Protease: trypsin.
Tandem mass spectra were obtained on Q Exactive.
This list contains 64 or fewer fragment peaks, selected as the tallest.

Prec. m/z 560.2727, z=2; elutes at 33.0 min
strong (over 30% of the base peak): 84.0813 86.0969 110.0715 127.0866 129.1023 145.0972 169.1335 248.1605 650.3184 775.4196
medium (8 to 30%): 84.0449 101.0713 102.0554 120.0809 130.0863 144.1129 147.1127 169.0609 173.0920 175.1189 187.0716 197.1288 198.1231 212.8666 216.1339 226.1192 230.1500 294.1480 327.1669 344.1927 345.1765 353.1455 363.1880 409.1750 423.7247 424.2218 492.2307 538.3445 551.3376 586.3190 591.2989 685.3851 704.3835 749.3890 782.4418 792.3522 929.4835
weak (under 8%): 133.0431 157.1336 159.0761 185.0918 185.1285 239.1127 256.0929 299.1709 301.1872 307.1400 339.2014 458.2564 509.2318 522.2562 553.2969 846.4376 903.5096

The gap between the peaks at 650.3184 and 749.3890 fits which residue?
The step is 99.0706; valine (V) has residue mass 99.0684 and matches it.

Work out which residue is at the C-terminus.
K = lysine.

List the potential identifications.
EGSPVGAIDM[+15.9949]K
Estimated confidence: almost certain
Close rivals: nothing close

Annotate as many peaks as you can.
129.10 → y1-H2O
84.08 → Imm-K-NH3
86.10 → Imm-L/I
650.32 → y6
586.32 → y6-CH4SO
147.11 → y1
294.15 → y2
130.09 → y1-NH3
230.15 → y2-CH4SO
84.04 → Imm-E-H2O
749.39 → y7
409.18 → y3
187.07 → b2
102.06 → a1
423.72 → y8++
169.06 → b2-H2O
345.18 → y3-CH4SO
782.44 → y8-CH4SO
685.39 → y7-CH4SO
353.15 → b4-H2O
846.44 → y8
256.09 → b3-H2O
509.23 → b6-H2O
522.26 → y4
553.30 → internal PVGAID
159.08 → a2

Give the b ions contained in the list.
b2.

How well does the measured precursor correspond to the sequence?
The theoretical m/z is 560.2712, which gives an error of +2.7 ppm.

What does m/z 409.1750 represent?
Ion y3 is the peak at m/z 409.1750: the last 3 residues (DMK), charge 1+.